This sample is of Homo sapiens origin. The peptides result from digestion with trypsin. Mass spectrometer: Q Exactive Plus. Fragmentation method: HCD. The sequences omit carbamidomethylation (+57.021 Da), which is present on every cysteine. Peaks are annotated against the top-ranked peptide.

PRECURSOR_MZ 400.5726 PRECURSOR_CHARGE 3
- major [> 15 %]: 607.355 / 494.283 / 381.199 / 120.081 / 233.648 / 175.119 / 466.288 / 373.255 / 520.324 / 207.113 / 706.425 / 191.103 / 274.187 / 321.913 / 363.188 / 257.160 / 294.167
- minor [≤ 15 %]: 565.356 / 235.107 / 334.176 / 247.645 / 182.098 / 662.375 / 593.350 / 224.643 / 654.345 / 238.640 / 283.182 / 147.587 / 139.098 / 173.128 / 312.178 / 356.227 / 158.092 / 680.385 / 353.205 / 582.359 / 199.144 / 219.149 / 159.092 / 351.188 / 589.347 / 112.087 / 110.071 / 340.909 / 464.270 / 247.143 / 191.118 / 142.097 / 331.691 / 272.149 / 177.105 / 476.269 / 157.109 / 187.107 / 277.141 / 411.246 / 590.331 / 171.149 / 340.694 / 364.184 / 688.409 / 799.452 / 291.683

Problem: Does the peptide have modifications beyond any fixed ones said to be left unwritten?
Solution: No, none to report.

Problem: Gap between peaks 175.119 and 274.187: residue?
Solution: For a gap of 99.068, the match is valine (V), with residue mass 99.068.

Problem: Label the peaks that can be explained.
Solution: 110.071 [immonium H]; 112.087 [immonium R-17]; 120.081 [immonium F]; 147.587 [b2^2]; 157.109 [y1-18]; 158.092 [y1-17]; 171.149 [internal-VV-28]; 175.119 [y1]; 182.098 [b3-18^2]; 187.107 [internal-VS]; 191.103 [b3^2]; 199.144 [internal-VV]; 207.113 [internal-SF-28]; 219.149 [internal-FV-28]; 235.107 [internal-SF]; 238.640 [b4-18^2]; 247.143 [internal-FV]; 247.645 [b4^2]; 257.160 [y2-17]; 274.187 [y2]; 277.141 [b2-17]; 294.167 [b2]; 331.691 [b6-18^2]; 334.176 [internal-VSF]; 340.694 [b6^2]; 353.205 [a3]; 356.227 [y3-17]; 363.188 [b3-18]; 373.255 [y3]; 381.199 [b3]; 466.288 [a4]; 476.269 [b4-18]; 494.283 [b4]; 520.324 [y4]; 565.356 [a5]; 589.347 [y5-18]; 590.331 [y5-17]; 593.350 [b5]; 607.355 [y5]; 662.375 [b6-18]; 680.385 [b6]; 688.409 [y6-18]; 706.425 [y6]

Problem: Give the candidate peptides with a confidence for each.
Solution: RHSLVSFVVR [99%]

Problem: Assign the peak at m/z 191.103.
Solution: What appears at m/z 191.103 is b3^2, namely the first 3 residues (RHS), charge 2+.

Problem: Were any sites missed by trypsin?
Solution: 1, on the C-terminal side of R1.

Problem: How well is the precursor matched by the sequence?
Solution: m/z calculated: 400.5718. Resulting error: +2.1 ppm.